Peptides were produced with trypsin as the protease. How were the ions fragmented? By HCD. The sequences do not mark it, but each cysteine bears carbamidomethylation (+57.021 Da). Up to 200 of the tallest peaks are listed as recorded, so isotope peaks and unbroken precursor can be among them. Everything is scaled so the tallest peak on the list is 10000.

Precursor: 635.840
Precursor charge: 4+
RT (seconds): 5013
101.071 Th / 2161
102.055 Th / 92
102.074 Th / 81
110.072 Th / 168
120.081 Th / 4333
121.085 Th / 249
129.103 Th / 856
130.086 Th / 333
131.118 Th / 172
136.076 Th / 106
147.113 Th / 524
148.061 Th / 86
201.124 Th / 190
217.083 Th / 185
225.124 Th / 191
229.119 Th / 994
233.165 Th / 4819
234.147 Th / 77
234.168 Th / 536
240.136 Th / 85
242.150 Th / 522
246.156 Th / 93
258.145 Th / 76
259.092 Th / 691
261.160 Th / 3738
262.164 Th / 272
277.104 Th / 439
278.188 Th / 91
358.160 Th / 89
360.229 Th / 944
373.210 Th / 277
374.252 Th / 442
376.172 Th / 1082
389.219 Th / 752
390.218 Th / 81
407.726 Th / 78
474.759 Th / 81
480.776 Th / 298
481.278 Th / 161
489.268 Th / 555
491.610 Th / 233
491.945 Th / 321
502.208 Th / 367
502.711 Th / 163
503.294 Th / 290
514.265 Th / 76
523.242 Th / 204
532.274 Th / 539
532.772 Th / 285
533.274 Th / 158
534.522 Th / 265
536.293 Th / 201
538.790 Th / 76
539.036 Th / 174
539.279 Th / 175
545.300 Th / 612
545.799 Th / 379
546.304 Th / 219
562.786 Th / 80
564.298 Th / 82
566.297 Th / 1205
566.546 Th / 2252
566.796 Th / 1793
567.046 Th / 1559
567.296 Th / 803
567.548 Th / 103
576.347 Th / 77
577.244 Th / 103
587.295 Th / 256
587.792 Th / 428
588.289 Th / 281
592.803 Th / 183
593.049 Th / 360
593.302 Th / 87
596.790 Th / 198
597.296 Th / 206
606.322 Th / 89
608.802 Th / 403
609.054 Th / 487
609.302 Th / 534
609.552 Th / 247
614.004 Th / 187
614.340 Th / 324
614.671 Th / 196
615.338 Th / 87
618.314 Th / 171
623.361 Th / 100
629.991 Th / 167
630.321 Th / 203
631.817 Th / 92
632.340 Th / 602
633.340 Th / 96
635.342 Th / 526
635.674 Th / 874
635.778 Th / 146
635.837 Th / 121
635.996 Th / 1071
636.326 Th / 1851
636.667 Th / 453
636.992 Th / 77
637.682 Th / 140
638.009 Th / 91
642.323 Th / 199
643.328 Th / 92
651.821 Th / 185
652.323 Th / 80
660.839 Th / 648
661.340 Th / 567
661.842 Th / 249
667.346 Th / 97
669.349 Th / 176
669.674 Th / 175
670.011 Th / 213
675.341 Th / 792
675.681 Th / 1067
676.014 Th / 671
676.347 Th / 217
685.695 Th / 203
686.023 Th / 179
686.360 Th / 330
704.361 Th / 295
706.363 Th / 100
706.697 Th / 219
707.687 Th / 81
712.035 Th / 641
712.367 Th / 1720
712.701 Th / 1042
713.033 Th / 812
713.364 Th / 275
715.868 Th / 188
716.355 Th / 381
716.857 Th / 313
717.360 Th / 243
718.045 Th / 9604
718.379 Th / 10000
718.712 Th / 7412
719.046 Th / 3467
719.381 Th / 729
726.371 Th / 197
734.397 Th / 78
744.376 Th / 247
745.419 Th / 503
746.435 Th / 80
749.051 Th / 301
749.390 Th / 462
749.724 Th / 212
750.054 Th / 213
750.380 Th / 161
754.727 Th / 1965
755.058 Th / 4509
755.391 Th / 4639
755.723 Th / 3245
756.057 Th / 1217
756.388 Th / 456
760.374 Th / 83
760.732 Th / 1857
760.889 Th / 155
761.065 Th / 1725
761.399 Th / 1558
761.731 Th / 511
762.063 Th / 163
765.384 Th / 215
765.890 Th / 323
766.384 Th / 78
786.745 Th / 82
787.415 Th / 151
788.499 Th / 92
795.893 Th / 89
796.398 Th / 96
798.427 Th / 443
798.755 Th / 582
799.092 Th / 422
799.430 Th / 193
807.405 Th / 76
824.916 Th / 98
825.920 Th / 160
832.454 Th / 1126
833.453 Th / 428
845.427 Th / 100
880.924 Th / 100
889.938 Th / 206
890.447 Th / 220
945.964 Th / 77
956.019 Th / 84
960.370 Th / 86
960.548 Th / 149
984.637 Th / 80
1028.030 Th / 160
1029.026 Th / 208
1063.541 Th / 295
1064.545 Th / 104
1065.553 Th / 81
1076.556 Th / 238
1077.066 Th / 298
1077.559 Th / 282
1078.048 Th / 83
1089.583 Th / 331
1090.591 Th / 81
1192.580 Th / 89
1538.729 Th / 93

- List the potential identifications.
  FLQPGSPRKPPMDEKSLEEARK, almost certain, 99%

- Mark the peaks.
  101.07 is imm(Q), 102.06 is imm(E), 102.07 is imm(Q) 13C, 120.08 is imm(F), 121.09 is imm(F) 13C, 129.10 is y1-H2O, 130.09 is y1-NH3, 147.11 is y1, 201.12 is SL internal, 233.17 is a2, 234.17 is a2 13C, 240.14 is EK-H2O internal, 242.15 is LQ internal, 258.15 is EK internal, 259.09 is EE internal, 261.16 is b2, 262.16 is b2 13C, 373.21 is y6^2, 374.25 is y3, 389.22 is b3, 407.73 is y7-H2O^2, 480.78 is y8^2, 481.28 is y8^2 13C, 503.29 is y4, 536.29 is y9-H2O^2, 538.79 is y19^4, 539.04 is y19^4 13C, 545.30 is y9^2, 545.80 is y9^2 13C, 546.30 is y9^2 13C2, 623.36 is PGSPRK internal, 632.34 is y5, 633.34 is y5 13C, 635.84 is p^4, 637.68 is y16^3, 685.70 is y18^3, 718.05 is y19^3, 718.38 is y19^3 13C, 718.71 is y19^3 13C2, 719.05 is y19^3 13C3, 726.37 is b13^2, 745.42 is y6, 760.73 is y20^3, 761.07 is y20^3 13C, 761.40 is y20^3 13C2, 761.73 is y20^3 13C3, 765.38 is y13^2, 765.89 is y13^2 13C, 798.43 is y21^3, 798.76 is y21^3 13C, 799.09 is y21^3 13C2, 799.43 is y21^3 13C3, 832.45 is y7, 833.45 is y7 13C, 956.02 is y16^2, 960.55 is y8, 1028.03 is y18^2, 1076.56 is y19^2, 1077.07 is y19^2 13C, 1077.56 is y19^2 13C2, 1089.58 is y9, 1090.59 is y9 13C